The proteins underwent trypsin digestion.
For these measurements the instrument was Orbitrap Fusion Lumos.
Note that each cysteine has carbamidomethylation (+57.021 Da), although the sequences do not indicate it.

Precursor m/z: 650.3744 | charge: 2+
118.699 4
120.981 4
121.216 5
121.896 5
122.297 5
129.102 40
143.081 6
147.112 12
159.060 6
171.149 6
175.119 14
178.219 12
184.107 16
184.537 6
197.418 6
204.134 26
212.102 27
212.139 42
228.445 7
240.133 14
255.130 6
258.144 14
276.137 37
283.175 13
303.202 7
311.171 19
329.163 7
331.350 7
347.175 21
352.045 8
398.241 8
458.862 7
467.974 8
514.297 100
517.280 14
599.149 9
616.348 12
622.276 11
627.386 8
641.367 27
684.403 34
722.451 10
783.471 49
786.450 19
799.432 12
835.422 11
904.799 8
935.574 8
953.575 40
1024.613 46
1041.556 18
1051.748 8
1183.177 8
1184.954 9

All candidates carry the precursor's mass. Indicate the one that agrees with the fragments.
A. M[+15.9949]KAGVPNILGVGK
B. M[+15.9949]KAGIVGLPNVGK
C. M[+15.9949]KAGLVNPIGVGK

Answer: B
The b and y ion matches total 7 for A, 14 for B and 11 for C.

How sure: firm, 99%
Peak labels:
- 147.112: y1
- 204.134: y2
- 303.202: y3
- 514.297: y5
- 627.386: y6
- 684.403: y7
- 783.471: y8
- 953.575: y10
- 1024.613: y11
- 276.137: b2
- 347.175: b3
- 517.280: b5
- 616.348: b6
- 786.450: b8
- 129.102: y1-H2O
- 212.139: b2-CH4SO
- 283.175: b3-CH4SO
- 329.163: b3-H2O
- 722.451: b8-CH4SO
- 641.367: prec-H2O++
- 184.107: internal-PN-CO
- 212.102: internal-PN
- 311.171: internal-PNV